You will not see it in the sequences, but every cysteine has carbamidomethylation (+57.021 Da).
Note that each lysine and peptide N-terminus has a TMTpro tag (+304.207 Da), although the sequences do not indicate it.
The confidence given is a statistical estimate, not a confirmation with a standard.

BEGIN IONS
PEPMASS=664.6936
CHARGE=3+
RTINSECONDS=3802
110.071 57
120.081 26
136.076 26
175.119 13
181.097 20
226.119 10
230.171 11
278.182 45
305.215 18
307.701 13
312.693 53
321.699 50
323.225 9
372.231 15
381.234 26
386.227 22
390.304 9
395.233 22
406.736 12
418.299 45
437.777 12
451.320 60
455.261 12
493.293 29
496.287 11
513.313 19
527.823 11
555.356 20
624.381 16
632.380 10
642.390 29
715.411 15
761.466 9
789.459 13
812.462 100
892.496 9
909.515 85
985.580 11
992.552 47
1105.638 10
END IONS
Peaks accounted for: 812.462 -> y7, 909.515 -> y8, 110.071 -> imm. H, 312.693 -> b3-18^2, 321.699 -> b3^2, 992.552 -> y9-98, 278.182 -> b2^2, 418.299 -> b1, 493.293 -> b6-98^2, 642.390 -> b3, 120.081 -> imm. F, 395.233 -> b4^2, 386.227 -> b4-18^2, 555.356 -> b2, 513.313 -> y4, 305.215 -> cleaved tag, 624.381 -> b3-18, 715.411 -> y6, 789.459 -> b4, 175.119 -> y1, 406.736 -> y7^2, 455.261 -> y8^2, 496.287 -> y4-17, 985.580 -> b6-98, 226.119 -> int. PQ, 1105.638 -> y10-98, 390.304 -> a1, 892.496 -> y8-17, 761.466 -> a4
Best candidate: LHSFIT[Phospho]PPTTPQLR
Assignment confidence: 99%
Elemental formula: C82[13C]7H144N21[15N]2O26P | Precursor mass error: +1.2 ppm | Backbone bonds with an ion: 9 of 13 | Source protein: Kinase suppressor of Ras 1 (KSR1, Q8IVT5) | Protein positions: 265-278 | Measured neutral mass: 1991.059 Da | Stretches of unproven order: I5-T6, P11-L13

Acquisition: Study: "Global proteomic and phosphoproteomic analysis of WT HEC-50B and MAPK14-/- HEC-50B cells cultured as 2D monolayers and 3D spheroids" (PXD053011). Derived from Homo sapiens. Sample details: strain: HEC-50B; material: cells; time: 12 days culture; extract: phosphopeptides (Fe-NTA enrichment); mixed conditions: wild type and MAPK14 knockout, 2D monolayer and 3D spheroid; fraction: 1. Proteolysis: trypsin. How were the spectra acquired? On Orbitrap Exploris 480, using HCD.